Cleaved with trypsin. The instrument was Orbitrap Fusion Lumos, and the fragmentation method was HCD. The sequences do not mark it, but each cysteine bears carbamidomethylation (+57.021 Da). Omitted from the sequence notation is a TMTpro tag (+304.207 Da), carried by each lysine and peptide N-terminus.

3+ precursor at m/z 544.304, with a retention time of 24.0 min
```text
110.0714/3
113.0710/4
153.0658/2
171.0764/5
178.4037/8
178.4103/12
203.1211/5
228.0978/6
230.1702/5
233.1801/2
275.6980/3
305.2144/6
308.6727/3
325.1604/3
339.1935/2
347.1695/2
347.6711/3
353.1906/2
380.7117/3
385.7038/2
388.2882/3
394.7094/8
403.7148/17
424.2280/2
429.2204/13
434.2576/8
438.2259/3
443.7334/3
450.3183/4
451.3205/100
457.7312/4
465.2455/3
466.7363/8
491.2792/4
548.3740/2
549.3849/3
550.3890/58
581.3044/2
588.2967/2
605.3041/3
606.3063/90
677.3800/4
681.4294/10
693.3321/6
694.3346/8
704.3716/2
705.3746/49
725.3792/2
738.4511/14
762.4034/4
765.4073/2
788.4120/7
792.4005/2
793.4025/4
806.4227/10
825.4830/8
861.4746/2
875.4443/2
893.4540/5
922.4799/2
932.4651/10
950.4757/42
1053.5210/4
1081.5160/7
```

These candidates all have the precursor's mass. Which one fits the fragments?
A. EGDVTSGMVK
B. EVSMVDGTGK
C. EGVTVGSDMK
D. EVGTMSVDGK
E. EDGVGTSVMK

Candidate A. Matched fragment ions of the b and y series: 14 for A, 2 for B, 3 for C, 2 for D and 7 for E.

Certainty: 99%
Fragment ions:
| m/z | ion |
|---|---|
| 275.6980 | y2++ |
| 305.2144 | intact tag |
| 434.2576 | b1 |
| 451.3205 | y1 |
| 491.2792 | b2 |
| 550.3890 | y2 |
| 588.2967 | b3-H2O |
| 606.3063 | b3 |
| 677.3800 | a4 |
| 681.4294 | y3 |
| 705.3746 | b4 |
| 738.4511 | y4 |
| 788.4120 | b5-H2O |
| 806.4227 | b5 |
| 825.4830 | y5 |
| 875.4443 | b6-H2O |
| 893.4540 | b6 |
| 922.4799 | a7 |
| 932.4651 | b7-H2O |
| 950.4757 | b7 |
| 1053.5210 | a8 |
| 1081.5160 | b8 |